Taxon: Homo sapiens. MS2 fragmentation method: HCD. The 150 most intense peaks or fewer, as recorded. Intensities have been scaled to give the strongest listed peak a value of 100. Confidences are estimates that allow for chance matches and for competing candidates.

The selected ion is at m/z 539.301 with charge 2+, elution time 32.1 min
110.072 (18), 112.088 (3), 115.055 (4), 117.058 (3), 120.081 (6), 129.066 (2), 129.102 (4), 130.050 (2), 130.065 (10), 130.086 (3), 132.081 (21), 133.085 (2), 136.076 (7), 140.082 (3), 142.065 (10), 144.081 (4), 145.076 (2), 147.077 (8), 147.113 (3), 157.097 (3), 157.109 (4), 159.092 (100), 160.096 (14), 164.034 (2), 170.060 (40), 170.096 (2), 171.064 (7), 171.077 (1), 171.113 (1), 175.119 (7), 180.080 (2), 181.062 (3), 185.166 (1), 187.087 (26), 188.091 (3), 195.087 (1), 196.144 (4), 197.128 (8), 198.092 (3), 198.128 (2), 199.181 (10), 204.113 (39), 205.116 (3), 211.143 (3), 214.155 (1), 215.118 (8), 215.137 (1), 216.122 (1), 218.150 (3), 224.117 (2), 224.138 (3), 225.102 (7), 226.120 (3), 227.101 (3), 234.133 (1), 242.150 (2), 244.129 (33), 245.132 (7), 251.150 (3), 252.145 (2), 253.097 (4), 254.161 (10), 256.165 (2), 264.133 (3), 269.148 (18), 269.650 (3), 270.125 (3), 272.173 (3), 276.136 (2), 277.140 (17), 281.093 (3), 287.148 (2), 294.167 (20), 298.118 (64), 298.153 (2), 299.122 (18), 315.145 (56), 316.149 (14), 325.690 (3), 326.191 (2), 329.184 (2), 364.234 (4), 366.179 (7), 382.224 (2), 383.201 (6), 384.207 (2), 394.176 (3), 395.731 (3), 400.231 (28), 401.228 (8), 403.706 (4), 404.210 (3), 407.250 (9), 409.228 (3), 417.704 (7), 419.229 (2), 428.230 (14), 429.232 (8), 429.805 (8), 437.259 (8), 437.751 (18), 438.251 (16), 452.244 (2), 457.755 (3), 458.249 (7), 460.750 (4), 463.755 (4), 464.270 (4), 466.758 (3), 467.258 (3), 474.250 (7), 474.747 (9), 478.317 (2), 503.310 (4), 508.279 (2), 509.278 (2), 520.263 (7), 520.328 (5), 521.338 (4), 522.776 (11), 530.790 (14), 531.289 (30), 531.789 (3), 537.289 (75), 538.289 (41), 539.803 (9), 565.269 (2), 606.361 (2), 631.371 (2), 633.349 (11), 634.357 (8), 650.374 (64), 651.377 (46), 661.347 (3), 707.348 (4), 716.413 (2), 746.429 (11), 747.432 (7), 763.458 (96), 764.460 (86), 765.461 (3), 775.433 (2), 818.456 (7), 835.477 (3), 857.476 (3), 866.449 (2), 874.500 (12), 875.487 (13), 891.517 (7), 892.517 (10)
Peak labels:
y1	147.077
y2	244.129
y3	400.231
y4	537.289
y4^2	269.148
y5	650.374
y5^2	325.690
y6	763.458
y7	891.517
b2	315.145
b3	428.230
y1-H2O	129.066
y1-NH3	130.050
y2-H2O	226.120
y2-NH3	227.101
y3-NH3	383.201
y4-NH3	520.263
y5-NH3	633.349
y6-NH3	746.429
y7-NH3^2	437.751
b2-NH3	298.118
b5-NH3	661.347
b6-NH3^2	409.228
b7-NH3^2	457.755
a2	287.148
prec-NH3^2	530.790
int QL-CO	214.155
int QL	242.150
int LH	251.150
int RP	254.161
int HR	294.167
int LLH	364.234
int LHR	407.250
imm H	110.072
imm R-NH3	112.088
imm W	159.092
imm W isotope	160.096
y2 isotope	245.132
y4^2 isotope	269.650
b2-NH3 isotope	299.122
b2 isotope	316.149
y5^2 isotope	326.191
y3-NH3 isotope	384.207
b3 isotope	429.232
y7-NH3^2 isotope	438.251
y4 isotope	538.289
y5-NH3 isotope	634.357
y5 isotope	651.377
y6-NH3 isotope	747.432
y6 isotope	764.460
y6 2nd isotope	765.461
Proposed peptide: WQLLHRPQ
Match probability: 0.99
Modified residues: none
Intensity explained: 64%
Species: Homo sapiens
Measured neutral mass: 1076.587 Da